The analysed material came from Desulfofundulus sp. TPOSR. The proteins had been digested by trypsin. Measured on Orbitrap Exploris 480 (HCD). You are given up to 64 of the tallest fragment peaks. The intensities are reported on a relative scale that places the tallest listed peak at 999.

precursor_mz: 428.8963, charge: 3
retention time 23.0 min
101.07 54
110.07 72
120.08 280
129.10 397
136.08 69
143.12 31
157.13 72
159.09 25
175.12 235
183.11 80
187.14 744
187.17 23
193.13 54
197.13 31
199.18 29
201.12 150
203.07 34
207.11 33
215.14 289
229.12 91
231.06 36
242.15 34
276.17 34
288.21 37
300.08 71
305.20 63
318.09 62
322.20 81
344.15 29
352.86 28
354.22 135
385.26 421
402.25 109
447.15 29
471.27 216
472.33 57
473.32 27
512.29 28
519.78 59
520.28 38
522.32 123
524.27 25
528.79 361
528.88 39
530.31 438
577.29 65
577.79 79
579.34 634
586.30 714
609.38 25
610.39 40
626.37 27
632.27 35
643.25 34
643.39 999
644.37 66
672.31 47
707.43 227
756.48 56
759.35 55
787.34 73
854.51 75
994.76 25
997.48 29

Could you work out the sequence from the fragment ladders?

The neutral mass calculated from the precursor m/z 428.8963 and charge 3+ is 1283.667 Da.

From a start of water plus a proton (19.018), the y ions read from the C-terminal end:
y1 175.12: +156.10 = R
y2 288.21: +113.09 = L/I
y3 385.26: +97.05 = P
y4 522.32: +137.06 = H
y5 579.34: +57.02 = G
y6 707.43: +128.09 = K
y7 854.51: +147.08 = F
Intact peptide (MH+) less the final y ion: 430.16 = an unassigned stretch

b ions, from the N-terminus, starting at a proton (1.007):
b2 229.12: +228.11 = a gap that fits D + L/I, or E + V, or M + P (order open)
b3 344.15: +115.03 = D
b? 997.48: +653.33 = an unassigned stretch
Going from the last b ion to the whole peptide (MH+ minus water): 269.18 = a gap that fits L/I + R (order open)

Between the cleavages of b 344.15 and y 854.51, by the precursor mass: 87.02 = S

These singly charged ions give only part of the sequence: {228.11}DSFKGHPLR. Leu and Ile weigh the same, so both are written L.

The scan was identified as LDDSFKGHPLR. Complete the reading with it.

228.11 = LD (calculated 228.111)
Its calculated mass is 1283.662 Da, and the precursor gives 1283.667.

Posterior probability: 0.99
Fragment ions: 175.12: y1, 288.21: y2, 385.26: y3, 193.13: y3++, 522.32: y4, 579.34: y5, 707.43: y6, 354.22: y6++, 854.51: y7, 471.27: y8++, 528.79: y9++, 586.30: y10++, 229.12: b2, 344.15: b3, 997.48: b9, 519.78: y9-H2O++, 520.28: y9-NH3++, 577.29: y10-H2O++, 577.79: y10-NH3++, 201.12: a2, 203.07: internal DS, 231.06: internal DD, 276.17: internal FK, 300.08: internal DDS-H2O, 318.09: internal DDS, 110.07: H immonium, 120.08: F immonium